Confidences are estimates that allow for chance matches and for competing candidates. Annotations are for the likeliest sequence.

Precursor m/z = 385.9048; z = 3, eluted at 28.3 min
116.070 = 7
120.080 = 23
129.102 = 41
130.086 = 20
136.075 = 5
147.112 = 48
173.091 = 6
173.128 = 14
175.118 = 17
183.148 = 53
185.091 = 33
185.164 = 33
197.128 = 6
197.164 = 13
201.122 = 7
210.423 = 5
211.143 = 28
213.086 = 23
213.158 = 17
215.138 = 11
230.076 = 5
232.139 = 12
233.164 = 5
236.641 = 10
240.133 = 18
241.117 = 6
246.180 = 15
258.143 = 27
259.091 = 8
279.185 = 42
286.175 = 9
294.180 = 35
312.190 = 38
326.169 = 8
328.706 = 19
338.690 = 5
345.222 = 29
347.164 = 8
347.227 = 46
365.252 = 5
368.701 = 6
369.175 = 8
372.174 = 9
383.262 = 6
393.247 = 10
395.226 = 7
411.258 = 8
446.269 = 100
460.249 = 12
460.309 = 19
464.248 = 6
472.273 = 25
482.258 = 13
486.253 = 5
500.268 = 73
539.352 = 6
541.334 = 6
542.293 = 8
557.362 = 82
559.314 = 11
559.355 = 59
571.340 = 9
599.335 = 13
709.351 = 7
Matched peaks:
147.11,y1 +K
246.18,y2 +V
347.23,y3 +T
460.31,y4 +I
557.36,y5 +P
279.19,y5 2+
258.14,b2 +KE
500.27,b4 +EI
599.34,b5 +V
129.10,y1-H2O
130.09,y1-NH3
539.35,y5-H2O
240.13,b2-H2O
241.12,b2-NH3
369.18,b3-H2O
185.09,b3-H2O 2+
482.26,b4-H2O
472.27,a4
571.34,a5
294.18,int(PIT-H2O)
312.19,int(PIT)
372.17,int(EEI)
411.26,int(VPIT)
Match: KEEIVPITVK - 0.99
Modified residues: none
Chemical formula: C53H94N12O16
Calculated mass: 1154.6911 Da
Explained intensity: 50%
Protein match: 3-ketoacyl-CoA thiolase, mitochondrial-like (LOC116307168, A0A6P8J7X2)
Neutral mass: 1154.693 Da
Termini: one end was not made by the enzyme

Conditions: The sample was prepared from Actinia fragacea. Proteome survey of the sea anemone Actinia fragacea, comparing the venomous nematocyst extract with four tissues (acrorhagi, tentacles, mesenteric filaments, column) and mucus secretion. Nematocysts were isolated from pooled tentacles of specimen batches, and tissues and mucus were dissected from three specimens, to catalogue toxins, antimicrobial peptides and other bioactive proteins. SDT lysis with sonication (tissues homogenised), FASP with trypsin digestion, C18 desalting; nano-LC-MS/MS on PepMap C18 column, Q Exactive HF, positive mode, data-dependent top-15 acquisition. Conditions of this sample: extract: SDT buffer protein extract, trypsin digest. Protein digestion was performed with trypsin. Acquisition was done on Q Exactive HF.